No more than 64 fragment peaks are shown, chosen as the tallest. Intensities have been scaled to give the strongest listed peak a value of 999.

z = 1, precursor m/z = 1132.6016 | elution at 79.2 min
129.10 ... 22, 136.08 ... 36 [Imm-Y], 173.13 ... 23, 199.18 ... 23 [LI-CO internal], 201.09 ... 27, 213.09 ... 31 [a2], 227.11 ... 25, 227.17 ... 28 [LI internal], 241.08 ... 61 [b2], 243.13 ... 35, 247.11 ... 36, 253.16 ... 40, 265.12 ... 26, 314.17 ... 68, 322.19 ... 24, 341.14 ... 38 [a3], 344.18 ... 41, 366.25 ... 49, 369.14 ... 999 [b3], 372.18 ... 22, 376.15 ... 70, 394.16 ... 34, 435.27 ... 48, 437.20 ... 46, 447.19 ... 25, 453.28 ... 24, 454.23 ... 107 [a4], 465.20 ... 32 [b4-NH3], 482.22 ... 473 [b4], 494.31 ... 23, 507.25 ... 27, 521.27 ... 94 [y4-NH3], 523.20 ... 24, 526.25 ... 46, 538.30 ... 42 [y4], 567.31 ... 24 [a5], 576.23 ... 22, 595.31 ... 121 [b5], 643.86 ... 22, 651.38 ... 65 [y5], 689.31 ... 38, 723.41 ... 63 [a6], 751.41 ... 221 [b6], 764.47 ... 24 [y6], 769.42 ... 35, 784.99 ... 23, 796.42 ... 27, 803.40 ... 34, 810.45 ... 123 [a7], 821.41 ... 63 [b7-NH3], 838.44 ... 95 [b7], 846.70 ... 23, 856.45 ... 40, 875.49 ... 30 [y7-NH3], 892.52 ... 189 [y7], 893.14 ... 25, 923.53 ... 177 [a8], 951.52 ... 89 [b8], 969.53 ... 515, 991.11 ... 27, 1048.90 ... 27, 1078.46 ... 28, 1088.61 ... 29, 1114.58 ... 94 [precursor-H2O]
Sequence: [Gln->pyro-Glu]-QEQLIRSLY - high
Formula: C51H81N13O16
Monoisotopic mass: 1131.5924 Da
Error: +1.7 ppm
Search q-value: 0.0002
From protein: Fatty acid synthase (FASN, P49327)
Protein's organism: Homo sapiens

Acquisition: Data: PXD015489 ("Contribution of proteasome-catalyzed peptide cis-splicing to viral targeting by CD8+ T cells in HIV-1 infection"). Source organism: Homo sapiens. Conditions of this sample: strain: C8166; material: T cell line cells; treatment: uninfected; extract: HLA class I-bound peptides (W6/32 immunoprecipitation). Enzyme field: none; sample not digested. Instrument used: Orbitrap Fusion Lumos.